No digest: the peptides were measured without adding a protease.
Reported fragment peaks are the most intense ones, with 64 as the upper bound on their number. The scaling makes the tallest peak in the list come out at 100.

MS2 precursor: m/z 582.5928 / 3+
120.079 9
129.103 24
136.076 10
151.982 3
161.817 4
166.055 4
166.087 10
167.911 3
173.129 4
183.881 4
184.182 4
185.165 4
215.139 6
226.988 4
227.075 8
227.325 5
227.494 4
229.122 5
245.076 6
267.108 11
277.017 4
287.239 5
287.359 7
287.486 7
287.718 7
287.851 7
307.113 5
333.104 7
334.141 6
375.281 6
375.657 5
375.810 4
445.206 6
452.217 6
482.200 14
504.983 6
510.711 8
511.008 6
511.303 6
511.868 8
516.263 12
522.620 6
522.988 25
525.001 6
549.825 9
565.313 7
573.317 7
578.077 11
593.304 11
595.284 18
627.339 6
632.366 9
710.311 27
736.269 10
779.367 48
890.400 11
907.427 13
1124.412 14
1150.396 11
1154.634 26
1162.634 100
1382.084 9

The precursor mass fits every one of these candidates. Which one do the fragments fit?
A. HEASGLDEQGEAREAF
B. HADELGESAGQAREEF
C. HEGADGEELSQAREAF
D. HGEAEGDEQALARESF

A
Ion matches (b and y): 8 for A, 3 for B, 3 for C and 1 for D.

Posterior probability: 0.99
Peaks accounted for: y1 at 166.09 | y5 at 593.30 | y7 at 779.37 | y8 at 907.43 | b2 at 267.11 | b5 at 482.20 | b6 at 595.28 | b7 at 710.31 | y8-NH3 at 890.40 | imm(F) at 120.08